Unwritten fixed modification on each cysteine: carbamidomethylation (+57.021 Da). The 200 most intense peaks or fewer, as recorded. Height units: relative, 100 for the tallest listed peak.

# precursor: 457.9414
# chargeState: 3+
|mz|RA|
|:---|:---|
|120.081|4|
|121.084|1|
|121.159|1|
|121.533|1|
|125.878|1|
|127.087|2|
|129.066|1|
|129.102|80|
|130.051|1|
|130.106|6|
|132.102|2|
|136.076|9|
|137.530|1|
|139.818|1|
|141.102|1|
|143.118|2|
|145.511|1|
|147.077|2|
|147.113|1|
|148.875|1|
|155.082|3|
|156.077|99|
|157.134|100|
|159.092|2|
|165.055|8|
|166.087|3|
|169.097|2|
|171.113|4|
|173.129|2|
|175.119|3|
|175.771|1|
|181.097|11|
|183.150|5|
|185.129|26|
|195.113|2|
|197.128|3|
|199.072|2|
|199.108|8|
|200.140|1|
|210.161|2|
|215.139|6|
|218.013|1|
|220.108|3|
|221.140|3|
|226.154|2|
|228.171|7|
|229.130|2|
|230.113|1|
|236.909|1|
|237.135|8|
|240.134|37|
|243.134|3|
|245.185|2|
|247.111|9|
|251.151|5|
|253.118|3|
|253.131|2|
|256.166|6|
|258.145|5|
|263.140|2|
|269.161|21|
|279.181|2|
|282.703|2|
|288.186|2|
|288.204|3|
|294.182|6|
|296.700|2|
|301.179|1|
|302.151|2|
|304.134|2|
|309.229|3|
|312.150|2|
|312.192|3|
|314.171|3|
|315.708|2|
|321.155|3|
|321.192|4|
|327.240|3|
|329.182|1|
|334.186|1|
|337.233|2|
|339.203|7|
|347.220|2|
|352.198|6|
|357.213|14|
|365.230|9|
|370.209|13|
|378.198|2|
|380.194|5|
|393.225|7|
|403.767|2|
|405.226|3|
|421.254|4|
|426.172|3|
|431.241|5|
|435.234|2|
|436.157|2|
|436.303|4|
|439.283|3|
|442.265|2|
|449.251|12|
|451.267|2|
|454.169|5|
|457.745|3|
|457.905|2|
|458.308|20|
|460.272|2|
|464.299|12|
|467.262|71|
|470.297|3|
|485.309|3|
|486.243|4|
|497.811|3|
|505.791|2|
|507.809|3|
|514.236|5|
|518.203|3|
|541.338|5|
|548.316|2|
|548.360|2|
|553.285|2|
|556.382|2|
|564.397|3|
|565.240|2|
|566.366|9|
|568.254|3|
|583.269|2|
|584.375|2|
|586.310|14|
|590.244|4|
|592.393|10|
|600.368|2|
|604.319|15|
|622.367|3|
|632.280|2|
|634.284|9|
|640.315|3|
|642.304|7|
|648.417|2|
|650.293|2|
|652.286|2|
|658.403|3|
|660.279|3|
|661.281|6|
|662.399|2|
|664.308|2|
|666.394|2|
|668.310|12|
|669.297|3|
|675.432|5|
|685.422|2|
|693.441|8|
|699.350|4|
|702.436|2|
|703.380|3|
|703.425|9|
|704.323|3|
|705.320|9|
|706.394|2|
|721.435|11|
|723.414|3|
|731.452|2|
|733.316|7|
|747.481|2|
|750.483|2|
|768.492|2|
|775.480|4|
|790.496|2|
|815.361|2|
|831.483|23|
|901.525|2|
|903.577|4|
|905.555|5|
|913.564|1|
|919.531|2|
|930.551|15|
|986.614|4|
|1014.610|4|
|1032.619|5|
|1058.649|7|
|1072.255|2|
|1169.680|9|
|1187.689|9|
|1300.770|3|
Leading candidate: AIEKVKVHPTLH
P(correct): 99%
Not ruled out: -
Mods: none; Elemental formula: C63H106N18O16; Intensity explained: 54%; Backbone bonds with an ion: 11 of 11; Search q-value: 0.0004; Taxon: Caenorhabditis elegans
Interpreted peaks:
mz,ion
156.077,y1
157.134,a2
171.113,PT-CO internal
181.097,PT-H2O internal
185.129,b2
197.128,TL-H2O internal
199.108,PT internal
215.139,TL internal
228.171,KV internal
237.135,VH internal
240.134,EK-H2O internal
243.134,IE internal
251.151,y2-H2O
258.145,EK internal
269.161,y2
294.182,PTL-H2O internal
312.192,PTL internal
314.171,b3
327.240,VKV internal
334.186,VHP internal
339.203,EKV-H2O internal
352.198,y6(2+)
357.213,EKV internal
365.230,KVH internal
370.209,y3
435.234,VHPT internal
442.265,b4
449.251,y4-H2O
464.299,VKVH internal
467.262,y4
470.297,IEKV internal
485.309,EKVK internal
541.338,b5
586.310,y5-H2O
604.319,y5
750.483,b7-H2O
768.492,b7
831.483,y7
905.555,b8
930.551,y8
1058.649,y9
1169.680,y10-H2O
1187.689,y10
1300.770,y11

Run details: The sample is from Caenorhabditis elegans. Recorded for this sample: strain: syp-4::ha(ie29); gfp::cosa-1(meIs8); genotype: HA-tagged SYP-4, GFP-tagged COSA-1; material: meiotic nuclei from germline; time: young adult (48 hours after L1); medium: peptone-enriched nematode growth medium with E. coli OP50; treatment: bait: anti-HA antibody (SYP-4::HA); extract: anti-HA immunoprecipitation, in-gel digestion. Digest: chymotrypsin.